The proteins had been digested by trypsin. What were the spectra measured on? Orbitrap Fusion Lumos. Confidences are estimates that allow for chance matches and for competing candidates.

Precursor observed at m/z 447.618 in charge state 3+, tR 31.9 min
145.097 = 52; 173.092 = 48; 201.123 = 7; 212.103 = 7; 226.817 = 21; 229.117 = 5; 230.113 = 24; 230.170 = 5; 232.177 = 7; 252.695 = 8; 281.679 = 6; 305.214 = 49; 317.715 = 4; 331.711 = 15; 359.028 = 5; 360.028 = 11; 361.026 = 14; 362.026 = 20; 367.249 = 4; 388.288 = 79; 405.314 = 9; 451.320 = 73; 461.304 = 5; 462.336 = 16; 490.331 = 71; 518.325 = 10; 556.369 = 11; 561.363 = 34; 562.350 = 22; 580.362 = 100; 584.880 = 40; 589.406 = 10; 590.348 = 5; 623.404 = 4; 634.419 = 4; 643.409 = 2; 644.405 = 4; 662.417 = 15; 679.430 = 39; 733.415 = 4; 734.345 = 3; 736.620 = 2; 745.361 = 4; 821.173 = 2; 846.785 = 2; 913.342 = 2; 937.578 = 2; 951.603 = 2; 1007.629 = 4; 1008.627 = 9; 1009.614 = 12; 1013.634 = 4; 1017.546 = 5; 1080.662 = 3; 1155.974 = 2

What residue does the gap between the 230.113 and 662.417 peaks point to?
The spacing of 432.304 matches lysine (K) with a TMTpro tag, whose residue mass is 432.302.

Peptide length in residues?
7 residues.

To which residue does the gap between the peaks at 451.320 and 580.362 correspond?
It works out to 129.042, which fits glutamate (E) (residue mass 129.043).

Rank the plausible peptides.
TAGK[TMTpro]VEK[TMTpro]
Confidence: high, 99%

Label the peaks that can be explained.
{"a2": 145.097, "b2": 173.092, "internal VE-CO": 201.123, "b3-H2O": 212.103, "internal VE": 229.117, "b3": 230.113, "y2-H2O 2+": 281.679, "tag ion": 305.214, "b4 2+": 331.711, "y1": 451.320, "internal GK[TMTpro]-CO": 462.336, "internal GK[TMTpro]": 490.331, "y4 2+": 556.369, "y2-H2O": 562.350, "y2": 580.362, "y5 2+": 584.880, "a4": 634.419, "b4-H2O": 644.405, "b4": 662.417, "y3": 679.430}

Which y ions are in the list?
y1, y2, y3, y4 and y5.

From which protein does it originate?
Probable transcriptional regulatory protein Bd1964 (Bd1964, P62033), residues 7 to 13.

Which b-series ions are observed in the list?
b2, b3 and b4.